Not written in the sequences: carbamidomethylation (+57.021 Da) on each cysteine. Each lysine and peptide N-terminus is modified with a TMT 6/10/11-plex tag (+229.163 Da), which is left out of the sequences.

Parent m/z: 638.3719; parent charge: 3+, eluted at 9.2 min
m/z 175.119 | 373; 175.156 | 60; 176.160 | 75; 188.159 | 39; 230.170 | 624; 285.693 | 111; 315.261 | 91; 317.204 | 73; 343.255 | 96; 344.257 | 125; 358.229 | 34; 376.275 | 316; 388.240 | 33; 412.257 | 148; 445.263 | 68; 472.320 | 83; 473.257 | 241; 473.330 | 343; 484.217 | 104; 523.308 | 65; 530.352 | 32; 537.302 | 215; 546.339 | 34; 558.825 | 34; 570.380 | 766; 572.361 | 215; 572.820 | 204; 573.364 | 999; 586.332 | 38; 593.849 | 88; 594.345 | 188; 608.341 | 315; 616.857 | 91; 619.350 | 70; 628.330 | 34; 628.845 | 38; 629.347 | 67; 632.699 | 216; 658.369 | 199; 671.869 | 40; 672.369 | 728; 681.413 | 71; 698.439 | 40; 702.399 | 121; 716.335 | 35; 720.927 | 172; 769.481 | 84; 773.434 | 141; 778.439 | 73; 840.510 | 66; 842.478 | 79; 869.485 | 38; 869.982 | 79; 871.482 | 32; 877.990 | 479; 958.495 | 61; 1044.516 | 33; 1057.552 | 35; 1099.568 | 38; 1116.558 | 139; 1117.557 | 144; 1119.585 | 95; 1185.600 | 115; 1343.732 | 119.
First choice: QDGKGEAAQPPK
Confidence in the match: firm
Also possible: -
Modifications: only the fixed ones
Molecular formula: C75[13C]12H144N19[15N]3O25
Theoretical neutral mass: 1912.0987 Da
Bond coverage: 8 of 11
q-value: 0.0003
Neutral mass: 1912.094 Da
Residues whose order the peaks leave open: G3-E6
Interpreted peaks: cleaved tag (230.170); y3^2 (285.693); b1 (358.229); y1 (376.275); a2 (445.263); b2 (473.257); y2 (473.330); b6^2 (537.302); y3 (570.380); b7^2 (572.820); b8^2 (608.341); p-17^3 (632.699); b9^2 (672.369); y4-17 (681.413); y4 (698.439); y10^2 (720.927); y5 (769.481); y11^2 (778.439); y6 (840.510); b9 (1343.732)

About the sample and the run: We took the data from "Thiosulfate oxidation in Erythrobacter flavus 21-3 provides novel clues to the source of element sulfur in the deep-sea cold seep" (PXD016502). The sample was prepared from Qipengyuania flava. Protease used: trypsin. Data were collected with HCD fragmentation on Q Exactive Plus.